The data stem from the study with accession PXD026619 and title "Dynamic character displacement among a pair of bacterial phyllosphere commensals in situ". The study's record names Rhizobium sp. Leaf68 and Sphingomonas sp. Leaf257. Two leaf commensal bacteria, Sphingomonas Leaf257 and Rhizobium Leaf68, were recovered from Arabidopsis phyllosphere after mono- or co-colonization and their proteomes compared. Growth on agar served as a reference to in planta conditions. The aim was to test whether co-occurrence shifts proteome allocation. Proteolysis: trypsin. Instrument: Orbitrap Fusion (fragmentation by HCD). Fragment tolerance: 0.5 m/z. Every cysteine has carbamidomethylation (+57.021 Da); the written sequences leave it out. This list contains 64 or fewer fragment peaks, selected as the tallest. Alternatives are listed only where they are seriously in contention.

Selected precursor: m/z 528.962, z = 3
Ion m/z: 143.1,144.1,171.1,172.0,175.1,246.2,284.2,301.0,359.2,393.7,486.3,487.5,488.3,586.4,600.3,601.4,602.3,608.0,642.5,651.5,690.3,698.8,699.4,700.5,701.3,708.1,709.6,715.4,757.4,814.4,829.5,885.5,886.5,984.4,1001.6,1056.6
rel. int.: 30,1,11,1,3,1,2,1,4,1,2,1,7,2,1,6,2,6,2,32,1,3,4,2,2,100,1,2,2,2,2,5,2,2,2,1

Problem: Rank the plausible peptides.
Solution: AVLSGRGDEVLELAR, probability 0.99

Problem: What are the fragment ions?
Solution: [(708.1, "y13++"), (651.5, "y12++"), (143.1, "a2"), (171.1, "b2"), (488.3, "y4"), (608.0, "y11++"), (601.4, "y5"), (885.5, "b9"), (359.2, "y3"), (175.1, "y1"), (886.5, "b9 13C"), (829.5, "y7"), (1001.6, "y9"), (602.3, "y5 13C"), (284.2, "b3")]